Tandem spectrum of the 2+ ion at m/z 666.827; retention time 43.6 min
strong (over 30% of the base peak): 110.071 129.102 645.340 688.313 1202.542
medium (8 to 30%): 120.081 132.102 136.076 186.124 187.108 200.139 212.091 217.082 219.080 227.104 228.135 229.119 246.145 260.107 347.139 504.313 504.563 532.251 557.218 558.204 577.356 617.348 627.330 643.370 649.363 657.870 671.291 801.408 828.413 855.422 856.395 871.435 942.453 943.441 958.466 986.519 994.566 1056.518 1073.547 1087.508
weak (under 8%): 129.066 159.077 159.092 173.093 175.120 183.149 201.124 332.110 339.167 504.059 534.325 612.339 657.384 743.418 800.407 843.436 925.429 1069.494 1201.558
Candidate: AGMSGKLPESENL [99%]
PTMs: none
Formula: C55H93N15O21S
Cleavages seen: 9 of 12
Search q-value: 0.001
Protein match: Fatty acid synthase (FASN, P49327)
Protein positions: 7-19
Organism: Homo sapiens
Measured neutral mass: 1331.639 Da
Order not shown by the fragments: A1-G2, G5-K6, P8-E9
Identified fragments: b2 at 129.07 | y1 at 132.10 | y2-H2O at 228.14 | y2-NH3 at 229.12 | y2 at 246.15 | b3 at 260.11 | b4 at 347.14 | b6 at 532.25 | int(PESEN) at 557.22 | a7 at 617.35 | b7-H2O at 627.33 | b7 at 645.34 | y6-NH3 at 671.29 | y6 at 688.31 | a9 at 843.44 | b9 at 871.44 | b10 at 958.47 | y9 at 986.52 | y10-NH3 at 1056.52 | b11-H2O at 1069.49 | y10 at 1073.55 | b11 at 1087.51 | b12 at 1201.56

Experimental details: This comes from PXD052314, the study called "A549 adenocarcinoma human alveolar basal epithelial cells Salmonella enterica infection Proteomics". Organisms in this study: Escherichia coli and Homo sapiens. The sample: strain: A549; material: cells. Measurement was carried out with no protease digestion. Instrument used: Orbitrap Exploris 480. Fragmentation used: HCD.